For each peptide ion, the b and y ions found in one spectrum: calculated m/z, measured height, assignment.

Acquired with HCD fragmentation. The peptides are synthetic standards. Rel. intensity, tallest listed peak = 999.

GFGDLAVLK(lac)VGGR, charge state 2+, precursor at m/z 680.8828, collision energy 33
175.12 999 y1
205.10 200 b2
232.14 162 y2
262.12 146 b3
289.16 652 y3
388.23 347 y4
588.35 231 y5
701.43 290 y6
800.50 251 y7
871.54 394 y8
984.62 150 y9
1156.67 113 y11

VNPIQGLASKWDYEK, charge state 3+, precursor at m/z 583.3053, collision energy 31
147.11 999 y1
214.12 773 b2
276.16 150 y2
311.17 143 b3
434.71 58 y6 2+
439.22 183 y3
478.23 129 y7 2+
513.75 81 y8 2+
552.31 12 b5
554.25 111 y4
598.80 206 y10 2+
609.34 79 b6
662.83 676 y11 2+
719.37 169 y12 2+
736.88 57 b13 2+
740.33 122 y5
767.90 701 y13 2+
801.40 102 b14 2+
824.92 49 y14 2+
880.49 53 b9
955.45 129 y7
1026.49 66 y8
1139.57 30 y9
1196.59 359 y10
1324.65 114 y11
1437.74 5 y12

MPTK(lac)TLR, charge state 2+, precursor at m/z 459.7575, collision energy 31
175.12 92 y1
229.10 49 b2
288.20 38 y2
295.19 8 y4 2+
330.15 28 b3
345.71 56 y5 2+
389.25 137 y3
394.24 999 y6 2+
530.26 9 b4
589.37 187 y4
631.31 6 b5
690.41 464 y5
744.40 4 b6
787.47 724 y6

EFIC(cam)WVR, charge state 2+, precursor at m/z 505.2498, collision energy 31
175.12 388 y1
274.19 236 y2
277.12 177 b2
310.65 79 y4 2+
367.19 31 y5 2+
390.20 15 b3
440.73 2 y6 2+
460.27 479 y3
550.23 3 b4
620.30 999 y4
733.38 534 y5
880.45 32 y6

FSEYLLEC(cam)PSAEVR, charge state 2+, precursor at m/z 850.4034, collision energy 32
175.12 320 y1
235.11 197 b2
274.19 187 y2
364.15 281 b3
403.23 53 y3
409.69 17 y7 2+
474.22 18 y8 2+
474.27 47 y4
527.21 155 b4
561.30 49 y5
640.30 82 b5
658.35 515 y6
668.83 5 y11 2+
733.35 5 y12 2+
753.38 42 b6
818.38 703 y7
882.42 56 b7
947.43 897 y8
1042.45 19 b8
1060.51 999 y9
1173.59 319 y10
1297.58 3 b11
1336.66 150 y11
1426.62 9 b12
1465.70 30 y12
1552.73 22 y13

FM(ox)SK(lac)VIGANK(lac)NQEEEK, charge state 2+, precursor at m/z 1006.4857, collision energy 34
147.11 147 y1
276.16 221 y2
295.11 940 b2
382.14 322 b3
405.20 137 y3
534.24 175 y4
582.26 163 b4
662.30 226 y5
776.34 468 y6
976.46 229 y7
1090.50 382 y8
1161.54 196 y9
1218.56 999 y10
1331.64 755 y11
1430.71 304 y12

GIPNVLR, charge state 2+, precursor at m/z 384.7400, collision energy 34
171.11 78 b2
175.12 403 y1
268.17 6 b3
288.20 171 y2
299.69 241 y5 2+
387.27 305 y3
501.31 999 y4
598.37 977 y5

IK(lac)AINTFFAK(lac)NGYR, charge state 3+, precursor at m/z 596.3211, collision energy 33
175.12 147 y1
314.21 159 b2
338.18 31 y2
355.19 44 y5 2+
357.21 19 b6 2+
385.24 313 b3
395.20 129 y3
464.24 38 y7 2+
498.33 124 b4
509.25 340 y4
612.37 129 b5
709.36 364 y5
713.42 169 b6
780.40 697 y6
860.49 28 b7
927.47 999 y7
1074.54 54 y8

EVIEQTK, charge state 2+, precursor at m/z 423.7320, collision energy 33
147.11 168 y1
229.12 30 b2
248.16 308 y2
309.68 45 y5 2+
359.21 24 y6 2+
376.22 152 y3
505.26 425 y4
618.35 999 y5
717.41 134 y6